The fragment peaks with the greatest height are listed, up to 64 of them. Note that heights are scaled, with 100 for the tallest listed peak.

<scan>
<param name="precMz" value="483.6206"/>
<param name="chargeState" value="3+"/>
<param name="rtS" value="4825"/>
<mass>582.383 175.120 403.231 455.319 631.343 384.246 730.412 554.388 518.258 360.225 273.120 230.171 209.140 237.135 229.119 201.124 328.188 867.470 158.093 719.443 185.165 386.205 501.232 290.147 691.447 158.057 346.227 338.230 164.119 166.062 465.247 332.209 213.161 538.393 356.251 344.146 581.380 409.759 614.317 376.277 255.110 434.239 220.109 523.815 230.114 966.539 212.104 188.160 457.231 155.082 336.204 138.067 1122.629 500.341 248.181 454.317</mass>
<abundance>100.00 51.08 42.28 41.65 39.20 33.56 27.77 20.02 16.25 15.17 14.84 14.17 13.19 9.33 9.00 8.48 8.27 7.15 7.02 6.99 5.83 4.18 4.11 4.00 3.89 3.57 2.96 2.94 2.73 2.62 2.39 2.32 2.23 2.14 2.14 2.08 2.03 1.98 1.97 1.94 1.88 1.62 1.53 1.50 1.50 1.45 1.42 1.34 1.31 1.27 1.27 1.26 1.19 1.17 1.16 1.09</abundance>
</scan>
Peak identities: {"175.120": "y_1 +R", "290.147": "y_2 +D", "403.231": "y_3 +I", "518.258": "y_4 +D", "631.343": "y_5 +I", "730.412": "y_6 +V", "867.470": "y_7 +H", "434.239": "y_7^2", "966.539": "y_8 +V", "1122.629": "y_10 +GV", "384.246": "b_2 +(tmt)-PG", "582.383": "b_4 +VV", "719.443": "b_5 +H", "360.225": "b_5^2", "409.759": "b_6^2 +V", "523.815": "b_8^2 +ID", "158.093": "y_1-17", "273.120": "y_2-17", "386.205": "y_3-17", "501.232": "y_4-17", "614.317": "y_5-17", "356.251": "a_2", "455.319": "a_3", "554.388": "a_4", "691.447": "a_5", "185.165": "internal VI-28", "201.124": "internal ID-28", "209.140": "internal VH-28", "213.161": "internal VI", "229.119": "internal ID", "237.135": "internal VH", "328.188": "internal VID", "336.204": "internal VVH", "344.146": "internal DID", "457.231": "internal IDID", "465.247": "internal HVID", "230.171": "whole tag"}
Leading candidate: (tmt)-PGVVHVIDIDR [0.99]
Monoisotopic mass: 1447.8350 Da
Precursor error: +3.4 ppm
Bond coverage: 10 of 10
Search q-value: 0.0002
Taxon: Mus musculus
Measured neutral mass: 1447.840 Da

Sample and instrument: Derived from Mus musculus. The sample: material: spinal cord, Triton X-100 insoluble fraction; extract: 0.5% Triton X-100 insoluble fraction. The peptides come from proteins digested with trypsin. Acquisition instrument: Orbitrap Fusion Lumos.